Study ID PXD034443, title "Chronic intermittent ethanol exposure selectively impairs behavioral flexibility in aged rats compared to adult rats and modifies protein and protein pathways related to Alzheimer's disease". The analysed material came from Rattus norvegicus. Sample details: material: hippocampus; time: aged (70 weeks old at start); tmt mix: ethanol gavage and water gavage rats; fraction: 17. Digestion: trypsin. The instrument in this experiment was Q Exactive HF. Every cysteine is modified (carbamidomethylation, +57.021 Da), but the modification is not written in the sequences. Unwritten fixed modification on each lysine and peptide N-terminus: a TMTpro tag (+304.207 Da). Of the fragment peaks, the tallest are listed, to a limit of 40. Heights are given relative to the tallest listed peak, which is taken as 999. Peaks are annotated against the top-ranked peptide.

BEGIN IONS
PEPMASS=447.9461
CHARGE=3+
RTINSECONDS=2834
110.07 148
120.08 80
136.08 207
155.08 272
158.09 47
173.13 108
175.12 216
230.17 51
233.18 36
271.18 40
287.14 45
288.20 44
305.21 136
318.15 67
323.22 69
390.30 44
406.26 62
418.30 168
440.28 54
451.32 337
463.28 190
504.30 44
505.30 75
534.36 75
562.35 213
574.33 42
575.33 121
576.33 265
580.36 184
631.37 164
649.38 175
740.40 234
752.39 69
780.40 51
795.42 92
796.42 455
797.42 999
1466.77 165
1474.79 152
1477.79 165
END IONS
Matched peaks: 451.32 is y(1), 580.36 is y(2), 406.26 is b(1), 463.28 is b(2), 562.35 is b(3), 649.38 is b(4), 631.37 is b(4)-H2O, 534.36 is a(3), 305.21 is intact tag
Possible identities:
1) TGVSLEK | 0.99
Modifications: only the fixed ones | Share of listed intensity explained: 25% | Protein: DENN domain-containing protein 5A (Dennd5a, G3V7Q0) | Organism: Rattus norvegicus | Measured neutral mass: 1340.816 Da | Order taken from the database: none